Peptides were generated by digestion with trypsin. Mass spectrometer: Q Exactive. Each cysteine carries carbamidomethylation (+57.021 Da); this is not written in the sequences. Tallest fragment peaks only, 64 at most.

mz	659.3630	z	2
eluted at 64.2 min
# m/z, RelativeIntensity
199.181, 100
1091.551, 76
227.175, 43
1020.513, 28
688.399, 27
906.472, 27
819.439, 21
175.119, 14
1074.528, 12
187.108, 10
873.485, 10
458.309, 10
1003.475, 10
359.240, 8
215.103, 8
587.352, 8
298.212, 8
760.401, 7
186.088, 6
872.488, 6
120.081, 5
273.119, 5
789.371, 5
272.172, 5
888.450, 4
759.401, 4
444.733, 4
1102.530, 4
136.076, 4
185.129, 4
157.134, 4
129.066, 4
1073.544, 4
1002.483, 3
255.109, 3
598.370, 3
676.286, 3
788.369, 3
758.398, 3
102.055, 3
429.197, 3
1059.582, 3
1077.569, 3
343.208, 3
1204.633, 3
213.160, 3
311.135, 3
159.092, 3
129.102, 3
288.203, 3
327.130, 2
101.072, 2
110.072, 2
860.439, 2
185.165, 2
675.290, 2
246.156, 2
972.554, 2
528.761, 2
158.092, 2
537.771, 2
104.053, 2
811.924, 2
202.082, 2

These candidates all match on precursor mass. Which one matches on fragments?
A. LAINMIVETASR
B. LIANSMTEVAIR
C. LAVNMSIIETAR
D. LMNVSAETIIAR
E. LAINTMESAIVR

LIANSMTEVAIR, labeled B.

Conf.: 99%
Ion assignments: 175.12 -> y(1), 288.20 -> y(2), 359.24 -> y(3), 458.31 -> y(4), 587.35 -> y(5), 688.40 -> y(6), 819.44 -> y(7), 906.47 -> y(8), 1020.51 -> y(9), 1091.55 -> y(10), 1204.63 -> y(11), 227.18 -> b(2), 298.21 -> b(3), 158.09 -> y(1)-NH3, 444.73 -> y(8)-H2O²⁺, 1073.54 -> y(10)-H2O, 1074.53 -> y(10)-NH3, 537.77 -> y(10)-NH3²⁺, 199.18 -> a(2), 157.13 -> int(IA-CO), 185.13 -> int(IA), 186.09 -> int(AN), 202.08 -> int(NS), 255.11 -> int(ANS-H2O), 273.12 -> int(ANS), 102.06 -> imm E, 104.05 -> imm M